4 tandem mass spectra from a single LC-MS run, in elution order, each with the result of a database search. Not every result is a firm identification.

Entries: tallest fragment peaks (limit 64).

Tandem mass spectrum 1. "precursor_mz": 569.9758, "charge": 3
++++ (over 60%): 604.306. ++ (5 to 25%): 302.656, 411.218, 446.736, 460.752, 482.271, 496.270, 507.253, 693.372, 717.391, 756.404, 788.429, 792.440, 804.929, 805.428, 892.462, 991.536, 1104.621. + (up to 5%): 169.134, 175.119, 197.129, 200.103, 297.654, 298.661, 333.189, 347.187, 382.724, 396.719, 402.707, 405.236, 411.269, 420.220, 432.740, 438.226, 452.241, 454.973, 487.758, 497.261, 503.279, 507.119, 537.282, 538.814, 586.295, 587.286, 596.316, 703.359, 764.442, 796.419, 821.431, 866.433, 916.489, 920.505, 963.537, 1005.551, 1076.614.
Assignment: VPNREPVQALPSSASR [0.99]
Fragment matches: 175.12 is y1, 333.19 is y3, 420.22 is y4, 507.25 is y5, 604.31 is y6, 302.66 is y6++, 717.39 is y7, 788.43 is y8, 916.49 is y9, 756.40 is y14++, 804.93 is y15++, 197.13 is b2, 596.32 is b5, 298.66 is b5++, 693.37 is b6, 347.19 is b6++, 792.44 is b7, 396.72 is b7++, 920.51 is b8, 460.75 is b8++, 991.54 is b9, 496.27 is b9++, 1104.62 is b10, 586.30 is y6-H2O, 796.42 is y15-NH3++, 452.24 is b8-NH3++, 487.76 is b9-NH3++, 169.13 is a2, 764.44 is a7, 963.54 is a9, 200.10 is int QA, 482.27 is int REPV, 805.43 is y15++ iso1

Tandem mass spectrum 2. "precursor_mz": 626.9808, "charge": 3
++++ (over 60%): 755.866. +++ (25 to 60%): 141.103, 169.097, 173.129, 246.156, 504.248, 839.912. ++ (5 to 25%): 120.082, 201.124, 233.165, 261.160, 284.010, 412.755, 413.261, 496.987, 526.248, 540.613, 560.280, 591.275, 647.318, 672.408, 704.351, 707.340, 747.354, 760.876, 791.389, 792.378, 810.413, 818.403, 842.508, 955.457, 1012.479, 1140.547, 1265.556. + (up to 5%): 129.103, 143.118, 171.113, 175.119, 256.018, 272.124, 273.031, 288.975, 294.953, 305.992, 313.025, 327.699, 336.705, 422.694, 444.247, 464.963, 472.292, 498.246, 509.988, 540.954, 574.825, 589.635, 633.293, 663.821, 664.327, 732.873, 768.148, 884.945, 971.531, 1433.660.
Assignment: SIPAPSSVQGHNLTEDAR [0.99]
Fragment matches: 175.12 is y1, 246.16 is y2, 591.28 is y5, 704.35 is y6, 818.40 is y7, 955.46 is y8, 1012.48 is y9, 1140.55 is y10, 663.82 is y12++, 707.34 is y13++, 755.87 is y14++, 791.39 is y15++, 839.91 is y16++, 560.28 is y16+++, 201.12 is b2, 747.35 is y14-NH3++, 173.13 is a2, 141.10 is int PA-CO, 169.10 is int PA, 272.12 is int PSS

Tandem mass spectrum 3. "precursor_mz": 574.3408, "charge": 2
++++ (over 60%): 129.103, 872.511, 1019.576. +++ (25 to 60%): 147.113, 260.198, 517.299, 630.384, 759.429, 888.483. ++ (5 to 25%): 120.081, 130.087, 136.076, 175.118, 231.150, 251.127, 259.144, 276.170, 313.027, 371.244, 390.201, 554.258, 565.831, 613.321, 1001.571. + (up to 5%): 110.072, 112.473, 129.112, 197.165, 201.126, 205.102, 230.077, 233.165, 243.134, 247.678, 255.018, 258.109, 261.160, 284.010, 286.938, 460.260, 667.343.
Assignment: KFLELQQ[+0.9840]LK [0.60]; KFLELQ[+0.9840]QLK [0.35]
Fragment matches for the first candidate: 147.11 is y1, 260.20 is y2, 517.30 is y4, 630.38 is y5, 872.51 is y7, 1019.58 is y8, 276.17 is b2, 888.48 is b7, 1001.57 is b8, 129.10 is y1-H2O, 130.09 is y1-NH3, 259.14 is b2-NH3, 371.24 is b3-H2O, 565.83 is parent-NH3++, 233.17 is int FL-CO, 243.13 is int LE, 258.11 is int QQ[+0.9840], 261.16 is int FL, 390.20 is int FLE, 120.08 is imm F

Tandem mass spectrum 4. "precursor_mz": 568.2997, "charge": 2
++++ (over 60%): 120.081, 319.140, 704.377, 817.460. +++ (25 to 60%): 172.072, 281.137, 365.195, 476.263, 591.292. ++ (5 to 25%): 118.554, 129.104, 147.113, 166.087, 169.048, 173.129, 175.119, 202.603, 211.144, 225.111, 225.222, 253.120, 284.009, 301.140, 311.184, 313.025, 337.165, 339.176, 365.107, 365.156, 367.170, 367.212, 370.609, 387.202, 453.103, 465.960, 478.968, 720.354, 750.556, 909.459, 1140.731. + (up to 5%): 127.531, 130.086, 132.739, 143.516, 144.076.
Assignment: no reliable match

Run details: The specimen is from Homo sapiens. The data were collected using HCD fragmentation.